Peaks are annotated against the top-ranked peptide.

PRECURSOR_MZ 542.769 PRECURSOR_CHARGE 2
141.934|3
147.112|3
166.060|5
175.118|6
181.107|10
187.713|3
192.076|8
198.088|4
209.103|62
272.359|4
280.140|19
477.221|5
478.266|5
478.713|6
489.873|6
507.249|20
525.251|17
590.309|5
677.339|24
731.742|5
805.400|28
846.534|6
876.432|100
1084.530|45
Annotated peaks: {"175.118": "y1", "477.221": "y4", "590.309": "y5", "677.339": "y6", "805.400": "y7", "876.432": "y8", "507.249": "y9++", "209.103": "b2", "280.140": "b3", "181.107": "a2", "1084.530": "precursor"}
Peptide: AHAQSIGMNR [0.99]
Modified residues: none; Formula: C43H73N17O14S; Theoretical neutral mass: 1083.5244 Da; Explained intensity: 82%; Source protein: DNA replication licensing factor MCM3 (MCM3, P25205); Peptide ends: one end was not made by the enzyme; Order not shown by the fragments: G7-N9

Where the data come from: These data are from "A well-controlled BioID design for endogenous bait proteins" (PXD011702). The sample originates from Homo sapiens. Experimental condition: strain: HCT116; material: cells; treatment: doxorubicin and biotin; dose: doxorubicin 1 µM; biotin 50 µM; time: 24 h; medium: McCoy's 5A with dialyzed FBS; extract: streptavidin enrichment of biotinylated proteins. enzyme=trypsin. The instrument used was Q Exactive. These are deconvoluted peaks, so an ion of higher charge, the precursor included, can appear at its 1+ m/z.